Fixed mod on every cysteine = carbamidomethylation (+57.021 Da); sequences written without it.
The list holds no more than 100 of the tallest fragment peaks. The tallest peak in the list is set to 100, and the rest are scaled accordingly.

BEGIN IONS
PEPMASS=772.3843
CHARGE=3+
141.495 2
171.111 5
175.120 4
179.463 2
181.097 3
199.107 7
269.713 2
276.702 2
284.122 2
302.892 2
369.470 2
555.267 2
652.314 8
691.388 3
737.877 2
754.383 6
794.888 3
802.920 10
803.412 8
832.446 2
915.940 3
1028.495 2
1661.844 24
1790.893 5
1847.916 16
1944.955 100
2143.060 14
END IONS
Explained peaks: 175.12 y1+ | 754.38 y13++ | 802.92 y14++ | 1661.84 y15+ | 1790.89 y16+ | 1847.92 y17+ | 1944.96 y18+ | 2143.06 y20+ | 915.94 y17-NH3++ | 181.10 internal TP-H2O | 199.11 internal TP
Interpretation: ATPTPGEGPPSNQPAEEPNRLR (confidence 0.90)
Modifications: none
Calculated mass: 2314.1302 Da
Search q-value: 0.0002
Measured neutral mass: 2314.131 Da
Order not shown by the fragments: A1-T2, P3-T4, P10-L21

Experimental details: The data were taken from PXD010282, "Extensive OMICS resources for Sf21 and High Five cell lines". The study's record names Spodoptera frugiperda and Trichoplusia ni. Sample details: strain: High Five; material: cells; extract: tryptic peptides, high pH reversed-phase prefractionated; method: MaxQuant Andromeda peak list, HCD FTMS. The protease here was trypsin. Fragment m/z values are singly charged equivalents where a charge could be assigned, and as recorded otherwise.